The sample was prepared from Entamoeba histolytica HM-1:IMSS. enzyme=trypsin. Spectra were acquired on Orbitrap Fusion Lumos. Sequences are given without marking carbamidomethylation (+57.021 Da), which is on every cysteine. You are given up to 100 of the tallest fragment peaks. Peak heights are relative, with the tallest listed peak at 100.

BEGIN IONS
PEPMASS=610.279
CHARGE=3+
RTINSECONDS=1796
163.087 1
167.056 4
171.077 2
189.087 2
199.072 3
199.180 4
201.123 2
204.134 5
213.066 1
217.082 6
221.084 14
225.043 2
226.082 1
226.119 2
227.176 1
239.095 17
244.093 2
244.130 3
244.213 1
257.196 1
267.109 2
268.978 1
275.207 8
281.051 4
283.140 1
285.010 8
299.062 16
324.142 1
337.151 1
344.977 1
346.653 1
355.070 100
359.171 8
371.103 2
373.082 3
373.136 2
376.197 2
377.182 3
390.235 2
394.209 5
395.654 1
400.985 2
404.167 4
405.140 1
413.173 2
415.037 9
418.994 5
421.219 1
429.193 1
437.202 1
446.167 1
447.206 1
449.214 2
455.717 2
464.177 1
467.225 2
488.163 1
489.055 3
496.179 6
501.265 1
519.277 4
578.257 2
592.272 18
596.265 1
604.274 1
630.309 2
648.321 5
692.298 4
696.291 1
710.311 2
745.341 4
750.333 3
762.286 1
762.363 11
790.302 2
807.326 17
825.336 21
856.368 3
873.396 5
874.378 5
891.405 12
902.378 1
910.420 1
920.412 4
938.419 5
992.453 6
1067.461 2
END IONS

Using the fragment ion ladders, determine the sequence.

Precursor neutral mass is 1827.815 Da (m/z 610.279, charge state 3+).

Start at 19.018 (water plus a proton) and follow the y series from the C-terminus:
y2 275.207: +256.189 = tentatively K + K
y3 390.235: +115.028 = D
y4 519.277: +129.042 = E
y5 648.321: +129.044 = E
y6 762.363: +114.042 = N
y7 891.405: +129.042 = E
Beyond the last y ion, up to the whole peptide (MH+): 937.42 = a stretch that the mass alone does not identify

Reading from the N-terminal end, the b series starts at a proton (1.007):
b2 217.082: +216.075 = a gap consistent with D + T, or E + S
b4 467.225: +250.143 = a gap consistent with H + L/I
b5 596.265: +129.040 = E
b6 710.311: +114.046 = N
b7 825.336: +115.025 = D
b8 938.419: +113.083 = L/I
b9 1067.461: +129.042 = E

Together the steps give (216.075 Da)(250.143 Da)ENDLENEED(256.189 Da), with each open stretch written as its mass. L is written for L/I.

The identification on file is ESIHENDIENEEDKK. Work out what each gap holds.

216.075: ES, 216.075 by calculation
250.143: IH, 250.143 by calculation
256.189: KK, 256.190 by calculation
Total: 1827.812 Da calculated, 1827.815 Da from the precursor.

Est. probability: 99%
Labelled peaks:
189.087 → a2
199.072 → b2-H2O
217.082 → b2
257.196 → y2-H2O
275.207 → y2
346.653 → b6-H2O²⁺
373.136 → int ENE
390.235 → y3
404.167 → b7-H2O²⁺
413.173 → b7²⁺
437.202 → y7-H2O²⁺
449.214 → b4-H2O
467.225 → b4
488.163 → int NEED
496.179 → int HEND
501.265 → y4-H2O
519.277 → y4
578.257 → b5-H2O
596.265 → b5
604.274 → precursor-H2O³⁺
630.309 → y5-H2O
648.321 → y5
692.298 → b6-H2O
710.311 → b6
745.341 → y6-NH3
750.333 → y12²⁺
762.363 → y6
807.326 → b7-H2O
825.336 → b7
873.396 → y7-H2O
874.378 → y7-NH3
891.405 → y7
910.420 → a8
920.412 → b8-H2O
938.419 → b8
1067.461 → b9